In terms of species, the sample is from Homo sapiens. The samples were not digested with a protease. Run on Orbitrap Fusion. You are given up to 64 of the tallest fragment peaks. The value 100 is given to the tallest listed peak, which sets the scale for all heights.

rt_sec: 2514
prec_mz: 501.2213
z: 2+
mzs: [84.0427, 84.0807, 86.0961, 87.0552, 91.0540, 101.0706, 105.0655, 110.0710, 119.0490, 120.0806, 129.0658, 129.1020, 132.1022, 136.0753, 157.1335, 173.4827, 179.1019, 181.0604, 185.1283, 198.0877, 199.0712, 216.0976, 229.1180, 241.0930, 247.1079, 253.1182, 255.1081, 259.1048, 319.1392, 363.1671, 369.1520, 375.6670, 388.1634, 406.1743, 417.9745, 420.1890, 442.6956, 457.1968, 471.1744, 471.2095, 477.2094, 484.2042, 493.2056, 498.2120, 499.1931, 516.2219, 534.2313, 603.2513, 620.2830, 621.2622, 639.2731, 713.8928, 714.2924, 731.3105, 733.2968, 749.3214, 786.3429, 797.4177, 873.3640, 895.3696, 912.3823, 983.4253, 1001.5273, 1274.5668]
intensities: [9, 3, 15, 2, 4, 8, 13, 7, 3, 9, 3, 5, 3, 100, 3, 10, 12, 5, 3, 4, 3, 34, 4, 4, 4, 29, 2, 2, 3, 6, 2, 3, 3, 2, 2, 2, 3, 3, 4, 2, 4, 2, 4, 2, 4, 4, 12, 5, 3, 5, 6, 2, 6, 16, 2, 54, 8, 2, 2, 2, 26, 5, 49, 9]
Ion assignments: imm(Q) at 101.0706, imm(F) at 120.0806, imm(Y) at 136.0753, b2-H2O at 198.0877, b2-NH3 at 199.0712, b2 at 216.0976, y2 at 253.1182, int GGGS at 259.1048, int FGGG at 319.1392, b3 at 363.1671, b4 at 420.1890, b5 at 477.2094, b6-H2O at 516.2219, b6 at 534.2313, b7-H2O at 603.2513, b7 at 621.2622, y7 at 639.2731, b8-H2O at 731.3105, b8 at 749.3214, y8 at 786.3429, b9 at 912.3823
Ranked matches:
- SQFGGGSQYA | 0.99
Modifications: none
Share of listed intensity explained: 59%
Cleavages seen: 8 of 9
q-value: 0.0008
Source protein: Eukaryotic translation initiation factor 3 subunit D (EIF3D, O15371)
Species: Homo sapiens